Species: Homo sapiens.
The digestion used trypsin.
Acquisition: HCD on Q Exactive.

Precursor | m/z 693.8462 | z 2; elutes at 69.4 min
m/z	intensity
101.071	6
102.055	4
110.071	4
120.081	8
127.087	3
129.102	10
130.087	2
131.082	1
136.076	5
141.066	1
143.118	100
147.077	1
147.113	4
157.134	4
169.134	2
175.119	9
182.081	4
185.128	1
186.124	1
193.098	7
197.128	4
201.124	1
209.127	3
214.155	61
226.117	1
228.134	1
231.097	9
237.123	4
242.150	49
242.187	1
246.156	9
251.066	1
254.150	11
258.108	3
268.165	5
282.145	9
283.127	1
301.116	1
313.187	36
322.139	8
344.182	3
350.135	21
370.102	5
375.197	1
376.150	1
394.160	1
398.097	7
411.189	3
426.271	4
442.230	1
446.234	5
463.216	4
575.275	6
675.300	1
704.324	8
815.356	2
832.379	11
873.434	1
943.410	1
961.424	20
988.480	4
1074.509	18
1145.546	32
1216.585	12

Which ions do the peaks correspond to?
imm Q = 101.071, imm E = 102.055, a1 = 143.118, internal AL-CO = 157.134, y1 = 175.119, internal AL = 185.128, a2 = 214.155, b2 = 242.150, y2 = 246.156, internal EQ = 258.108, b3 = 313.187, y3 = 375.197, b4 = 426.271, internal ALEQ = 442.230, y4 = 446.234, y5 = 575.275, y6 = 704.324, y7-NH3 = 815.356, y7 = 832.379, y8-H2O = 943.410, y8 = 961.424, y9 = 1074.509, y10 = 1145.546, y11 = 1216.585

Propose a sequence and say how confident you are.
(cam)-LAALEQEEAEAR (confidence 85%)

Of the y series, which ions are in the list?
y1, y2, y3, y4, y5, y6, y7, y8, y9, y10 and y11.